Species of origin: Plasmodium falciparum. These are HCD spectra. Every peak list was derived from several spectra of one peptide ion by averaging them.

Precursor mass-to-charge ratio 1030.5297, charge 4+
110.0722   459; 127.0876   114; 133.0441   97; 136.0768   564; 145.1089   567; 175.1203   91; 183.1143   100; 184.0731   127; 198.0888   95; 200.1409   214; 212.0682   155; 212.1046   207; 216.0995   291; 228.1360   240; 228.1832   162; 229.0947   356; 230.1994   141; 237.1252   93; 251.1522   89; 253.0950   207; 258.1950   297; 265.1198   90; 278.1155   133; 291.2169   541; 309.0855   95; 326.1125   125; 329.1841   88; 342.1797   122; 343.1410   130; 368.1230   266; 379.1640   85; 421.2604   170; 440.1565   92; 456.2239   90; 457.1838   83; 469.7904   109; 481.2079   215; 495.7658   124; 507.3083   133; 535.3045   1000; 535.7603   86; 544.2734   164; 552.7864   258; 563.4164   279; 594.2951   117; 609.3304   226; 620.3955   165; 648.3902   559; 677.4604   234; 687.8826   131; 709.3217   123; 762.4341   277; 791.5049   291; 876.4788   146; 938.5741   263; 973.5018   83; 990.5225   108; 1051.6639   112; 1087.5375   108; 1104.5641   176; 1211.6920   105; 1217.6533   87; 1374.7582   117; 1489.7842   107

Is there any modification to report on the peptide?
Yes, record an iTRAQ 4-plex tag on the N-terminus, carbamidomethylation on C24, an iTRAQ 4-plex tag on K29 and an iTRAQ 4-plex tag on K30.

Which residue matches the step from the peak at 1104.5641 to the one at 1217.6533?
Delta = 113.0892; match: leucine or isoleucine (L/I) (residue mass 113.0841).

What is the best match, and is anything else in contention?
{"[+144.1021]-IYNINNNNLINTYTNLHDDLIDYC[+57.0215]LFNNK[+144.1021]K[+144.1021]": "near certain, 99%"}

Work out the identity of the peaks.
m/z 110.0722: immonium H
m/z 133.0441: immonium C(cam)
m/z 136.0768: immonium Y
m/z 145.1089: tag ion
m/z 198.0888: int NT-H2O
m/z 200.1409: int NI-CO
m/z 216.0995: int NT
m/z 228.1360: int NI
m/z 229.0947: int NN
m/z 230.1994: a1
m/z 237.1252: int TY-CO
m/z 251.1522: int LH
m/z 253.0950: int HD
m/z 258.1950: b1
m/z 265.1198: int TY
m/z 278.1155: int YN
m/z 291.2169: y1
m/z 329.1841: int INT
m/z 342.1797: int NIN
m/z 343.1410: int NNN
m/z 368.1230: int HDD
m/z 379.1640: int NTY
m/z 421.2604: b2
m/z 456.2239: int NINN
m/z 457.1838: int NNNN
m/z 469.7904: y5++
m/z 481.2079: int LHDD
m/z 507.3083: a3
m/z 535.3045: b3
m/z 563.4164: y2
m/z 620.3955: a4
m/z 648.3902: b4
m/z 677.4604: y3
m/z 687.8826: y8++
m/z 762.4341: b5
m/z 791.5049: y4
m/z 876.4788: b6
m/z 938.5741: y5
m/z 973.5018: y13++
m/z 990.5225: b7
m/z 1051.6639: y6
m/z 1104.5641: b8
m/z 1211.6920: y7
m/z 1217.6533: b9
m/z 1374.7582: y8
m/z 1489.7842: y9

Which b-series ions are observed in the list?
b1, b2, b3, b4, b5, b6, b7, b8 and b9.